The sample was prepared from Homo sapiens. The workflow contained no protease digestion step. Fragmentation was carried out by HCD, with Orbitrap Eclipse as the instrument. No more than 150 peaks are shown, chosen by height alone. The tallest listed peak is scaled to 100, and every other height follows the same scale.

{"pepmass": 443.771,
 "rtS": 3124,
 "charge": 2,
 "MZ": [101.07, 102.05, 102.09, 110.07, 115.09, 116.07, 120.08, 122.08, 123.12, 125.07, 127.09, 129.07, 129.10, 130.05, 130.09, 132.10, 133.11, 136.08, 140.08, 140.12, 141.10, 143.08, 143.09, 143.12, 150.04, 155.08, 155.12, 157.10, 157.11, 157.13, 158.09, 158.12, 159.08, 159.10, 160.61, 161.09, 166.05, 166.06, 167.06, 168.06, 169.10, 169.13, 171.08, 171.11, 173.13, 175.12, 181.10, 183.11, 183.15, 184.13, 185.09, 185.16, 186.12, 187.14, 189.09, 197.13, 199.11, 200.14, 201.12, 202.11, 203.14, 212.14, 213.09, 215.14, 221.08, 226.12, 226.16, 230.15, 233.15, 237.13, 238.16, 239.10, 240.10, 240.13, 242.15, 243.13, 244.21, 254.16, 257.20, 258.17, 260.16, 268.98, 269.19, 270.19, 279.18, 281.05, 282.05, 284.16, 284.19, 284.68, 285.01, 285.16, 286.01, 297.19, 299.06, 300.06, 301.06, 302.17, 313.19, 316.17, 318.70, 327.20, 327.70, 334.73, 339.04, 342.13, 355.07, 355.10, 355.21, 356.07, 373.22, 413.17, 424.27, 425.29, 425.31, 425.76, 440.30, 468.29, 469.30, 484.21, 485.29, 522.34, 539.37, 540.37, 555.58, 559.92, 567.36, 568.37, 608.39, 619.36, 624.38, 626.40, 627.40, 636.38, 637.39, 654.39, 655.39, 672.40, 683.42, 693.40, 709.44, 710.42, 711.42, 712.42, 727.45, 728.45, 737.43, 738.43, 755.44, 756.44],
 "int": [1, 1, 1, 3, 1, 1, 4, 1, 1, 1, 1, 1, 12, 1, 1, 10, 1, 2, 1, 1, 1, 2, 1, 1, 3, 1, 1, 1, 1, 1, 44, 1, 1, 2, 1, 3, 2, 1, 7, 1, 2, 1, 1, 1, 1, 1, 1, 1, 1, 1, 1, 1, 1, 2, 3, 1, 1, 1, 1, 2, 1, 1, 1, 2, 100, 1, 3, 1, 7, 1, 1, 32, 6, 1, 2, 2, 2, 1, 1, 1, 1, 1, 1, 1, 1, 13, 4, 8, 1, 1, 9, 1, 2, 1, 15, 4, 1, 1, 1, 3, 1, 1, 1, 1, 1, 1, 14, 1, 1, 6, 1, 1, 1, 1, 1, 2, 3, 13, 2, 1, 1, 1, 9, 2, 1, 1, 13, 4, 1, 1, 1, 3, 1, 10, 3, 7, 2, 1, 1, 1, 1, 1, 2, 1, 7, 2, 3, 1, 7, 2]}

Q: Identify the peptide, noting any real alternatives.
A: RPTLVSTL
P(correct): 0.99
Other possibilities: none in contention

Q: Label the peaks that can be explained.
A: y1 132.10 | y1 iso1 133.11 | y2-H2O 215.14 | y2 233.15 | b2-NH3 237.13 | b2 254.16 | b5(2+) 284.19 | b5(2+) iso1 284.68 | y3-H2O 302.17 | b6-H2O(2+) 318.70 | b6(2+) 327.70 | b3 355.21 | a4 440.30 | b4 468.29 | b4 iso1 469.30 | a5 539.37 | a5 iso1 540.37 | b5 567.36 | b5 iso1 568.37 | a6 626.40 | a6 iso1 627.40 | b6-H2O 636.38 | b6-H2O iso1 637.39 | b6 654.39 | b6 iso1 655.39 | a7 727.45 | a7 iso1 728.45 | b7-H2O 737.43 | b7-H2O iso1 738.43 | b7 755.44 | b7 iso1 756.44

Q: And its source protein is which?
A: [F-actin]-monooxygenase MICAL3 (MICAL3, Q7RTP6), residues 700 to 707.